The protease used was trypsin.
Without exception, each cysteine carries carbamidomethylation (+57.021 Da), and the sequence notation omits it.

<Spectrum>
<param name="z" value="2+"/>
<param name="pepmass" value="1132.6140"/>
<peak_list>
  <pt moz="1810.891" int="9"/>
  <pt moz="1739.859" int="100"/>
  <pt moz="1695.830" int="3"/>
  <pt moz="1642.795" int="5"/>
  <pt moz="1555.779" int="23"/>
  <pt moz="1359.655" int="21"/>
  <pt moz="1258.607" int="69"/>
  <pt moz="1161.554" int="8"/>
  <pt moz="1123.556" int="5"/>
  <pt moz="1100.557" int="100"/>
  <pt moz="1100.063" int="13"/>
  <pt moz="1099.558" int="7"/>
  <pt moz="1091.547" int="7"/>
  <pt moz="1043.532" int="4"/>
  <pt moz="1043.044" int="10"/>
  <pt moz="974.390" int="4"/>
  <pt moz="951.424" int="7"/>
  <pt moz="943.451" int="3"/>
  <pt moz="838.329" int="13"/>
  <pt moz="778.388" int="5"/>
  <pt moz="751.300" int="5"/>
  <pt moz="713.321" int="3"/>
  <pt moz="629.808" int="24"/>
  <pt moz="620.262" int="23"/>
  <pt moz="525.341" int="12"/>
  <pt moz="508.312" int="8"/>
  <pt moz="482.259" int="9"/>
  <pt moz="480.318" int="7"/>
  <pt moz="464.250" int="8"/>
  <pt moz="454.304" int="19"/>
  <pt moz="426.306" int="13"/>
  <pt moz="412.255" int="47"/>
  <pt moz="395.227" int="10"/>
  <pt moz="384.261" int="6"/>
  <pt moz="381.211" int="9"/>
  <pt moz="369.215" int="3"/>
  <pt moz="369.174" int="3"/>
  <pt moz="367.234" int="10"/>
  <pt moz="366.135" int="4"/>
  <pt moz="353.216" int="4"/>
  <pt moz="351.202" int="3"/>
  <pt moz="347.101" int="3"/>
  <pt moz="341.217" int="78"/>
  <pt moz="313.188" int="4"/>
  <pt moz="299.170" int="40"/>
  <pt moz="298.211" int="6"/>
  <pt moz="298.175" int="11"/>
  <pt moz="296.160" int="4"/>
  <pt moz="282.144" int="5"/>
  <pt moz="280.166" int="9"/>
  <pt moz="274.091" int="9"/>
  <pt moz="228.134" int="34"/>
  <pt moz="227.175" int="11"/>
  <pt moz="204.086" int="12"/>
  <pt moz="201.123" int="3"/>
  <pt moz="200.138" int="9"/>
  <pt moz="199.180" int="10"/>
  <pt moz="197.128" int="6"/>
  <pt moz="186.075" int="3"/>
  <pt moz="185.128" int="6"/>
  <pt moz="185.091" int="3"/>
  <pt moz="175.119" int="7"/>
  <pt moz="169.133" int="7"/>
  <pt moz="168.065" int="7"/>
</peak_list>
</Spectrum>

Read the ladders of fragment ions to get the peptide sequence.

The precursor ion (m/z 1132.6140, charge 2+) has a neutral mass of 2263.213 Da.

In the y series, reading runs from the C-terminus and begins at water plus a proton (19.018):
y1 175.119: +156.101 = R
y 620.262: +445.143 = an open gap
y 751.300: +131.038 = M
y 838.329: +87.029 = S
y 951.424: +113.095 = L/I
y 1161.554: +210.130 = a gap that may be L/I + P (this step gives no order)
y 1258.607: +97.053 = P
y 1359.655: +101.048 = T
y 1555.779: +196.124 = a gap that may be P + V (this step gives no order)
y 1642.795: +87.016 = S
y 1739.859: +97.064 = P
y 1810.891: +71.032 = A
Difference between MH+ and the last y ion: 453.33 = an open gap

Starting from a proton (1.007), the b series reads from the N-terminus:
b2 227.175: +226.168 = maybe L/I + L/I
b3 341.217: +114.042 = N
b4 454.304: +113.087 = L/I
b5 525.341: +71.037 = A

These singly charged ions give only part of the sequence: <gap 226.168>NLAPS<gap 196.124>TP<gap 210.130>LSM<gap 445.143>R. L is written for L/I.

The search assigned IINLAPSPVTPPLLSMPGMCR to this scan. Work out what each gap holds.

- II: calculated 226.168, observed 226.168
- PV: calculated 196.121, observed 196.124
- PL: calculated 210.137, observed 210.130
- PGMC[+57.0215]: calculated 445.145, observed 445.143
The whole peptide comes to 2263.189 Da, against 2263.213 measured.

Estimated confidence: highly likely, 90%
Peak annotations:
169.133 → internal PV-CO
175.119 → y1
185.091 → internal PS
185.128 → internal LA
197.128 → internal PV
199.180 → a2
200.138 → internal IN-CO
201.123 → internal VT
227.175 → b2
228.134 → internal IN
280.166 → internal PVT-H2O
282.144 → internal PSP
296.160 → internal TPP
298.175 → internal PVT
299.170 → internal NLA
341.217 → b3
369.215 → internal LAPS
381.211 → internal PSPV
395.227 → internal PVTP
412.255 → internal INLA
426.306 → a4
454.304 → b4
482.259 → internal PSPVT
508.312 → b5-NH3
525.341 → b5
620.262 → y5
629.808 → y11++
751.300 → y6
778.388 → y14++
838.329 → y7
951.424 → y8
1161.554 → y10
1258.607 → y11
1359.655 → y12
1555.779 → y14
1642.795 → y15
1739.859 → y16
1810.891 → y17